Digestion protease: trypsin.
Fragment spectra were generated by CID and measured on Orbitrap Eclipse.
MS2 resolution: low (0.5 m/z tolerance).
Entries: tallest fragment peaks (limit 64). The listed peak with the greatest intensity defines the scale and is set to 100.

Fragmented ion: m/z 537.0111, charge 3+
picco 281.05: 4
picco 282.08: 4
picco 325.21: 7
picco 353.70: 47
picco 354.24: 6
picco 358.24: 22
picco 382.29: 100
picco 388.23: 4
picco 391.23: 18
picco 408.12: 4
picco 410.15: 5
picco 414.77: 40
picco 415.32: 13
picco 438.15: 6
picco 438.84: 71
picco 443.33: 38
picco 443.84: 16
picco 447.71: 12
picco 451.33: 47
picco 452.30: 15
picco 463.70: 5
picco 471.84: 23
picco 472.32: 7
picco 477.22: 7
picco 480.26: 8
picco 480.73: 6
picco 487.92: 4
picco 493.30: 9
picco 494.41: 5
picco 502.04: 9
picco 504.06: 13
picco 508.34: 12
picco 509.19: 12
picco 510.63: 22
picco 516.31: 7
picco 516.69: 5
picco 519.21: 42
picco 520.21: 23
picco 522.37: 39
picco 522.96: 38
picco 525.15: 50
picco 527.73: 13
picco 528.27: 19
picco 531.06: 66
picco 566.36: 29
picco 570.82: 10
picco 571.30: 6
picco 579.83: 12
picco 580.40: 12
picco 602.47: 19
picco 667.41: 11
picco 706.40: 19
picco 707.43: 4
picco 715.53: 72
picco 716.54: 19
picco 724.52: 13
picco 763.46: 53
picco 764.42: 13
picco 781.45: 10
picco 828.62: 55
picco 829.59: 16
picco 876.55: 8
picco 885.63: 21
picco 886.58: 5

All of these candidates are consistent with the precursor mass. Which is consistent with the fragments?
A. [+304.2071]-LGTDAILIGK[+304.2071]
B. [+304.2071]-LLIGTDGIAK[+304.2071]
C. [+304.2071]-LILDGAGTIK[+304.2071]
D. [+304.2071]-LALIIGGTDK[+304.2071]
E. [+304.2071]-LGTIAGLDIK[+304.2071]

Candidate D: [+304.2071]-LALIIGGTDK[+304.2071].

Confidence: 0.99
Peak assignments:
391.23  y5++
414.77  b5++
443.33  b6++
447.71  y6++
451.33  y1
452.30  y1 iso1
471.84  b7++
522.37  b8++
531.06  parent-H2O+++
566.36  y2
570.82  b9-H2O++
579.83  b9++
602.47  b3
667.41  y3
706.40  y4-H2O
715.53  b4
716.54  b4 iso1
724.52  y4
781.45  y5
828.62  b5
829.59  b5 iso1
876.55  y6-H2O
885.63  b6
886.58  b6 iso1